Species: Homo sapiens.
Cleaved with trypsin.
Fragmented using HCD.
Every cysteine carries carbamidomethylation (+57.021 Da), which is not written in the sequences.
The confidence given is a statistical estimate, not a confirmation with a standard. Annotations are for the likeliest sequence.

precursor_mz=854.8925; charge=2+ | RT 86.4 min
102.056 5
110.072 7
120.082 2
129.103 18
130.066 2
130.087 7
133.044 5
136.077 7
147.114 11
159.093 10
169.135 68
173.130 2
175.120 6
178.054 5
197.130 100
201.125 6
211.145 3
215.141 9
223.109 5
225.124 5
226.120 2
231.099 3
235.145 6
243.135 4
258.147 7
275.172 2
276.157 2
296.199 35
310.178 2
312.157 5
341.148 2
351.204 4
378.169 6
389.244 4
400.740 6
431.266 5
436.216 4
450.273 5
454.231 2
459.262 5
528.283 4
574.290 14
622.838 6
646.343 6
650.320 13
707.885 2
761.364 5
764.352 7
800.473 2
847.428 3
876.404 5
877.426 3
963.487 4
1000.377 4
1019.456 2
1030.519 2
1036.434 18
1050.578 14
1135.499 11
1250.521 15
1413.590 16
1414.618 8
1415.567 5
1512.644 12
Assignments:
ion	m/z
b2	197.130
a2	169.135
b3	296.199
y8	1036.434
y1-18	129.103
y11	1413.590
y10	1250.521
b5	574.290
y9	1135.499
y1	147.114
int(EI-28)	215.141
y1-17	130.087
y2-18	258.147
immonium Y	136.077
y5	646.343
int(VYD)	378.169
b4	459.262
int(EI-18)	225.124
y7	876.404
a4	431.266
immonium C(cam)	133.044
y6	761.364
immonium E	102.056
y3	389.244
int(EI)	243.135
y2	276.157
First choice: PVVYDVCDDQEIQ(+0.98)K (85%)
Formula: C73H113N17O28S | Theoretical neutral mass: 1707.7662 Da | From protein: Nesprin-2 (SYNE2, Q8WXH0) | Species: Homo sapiens | Order taken from the database: P1-V2, Q10-E11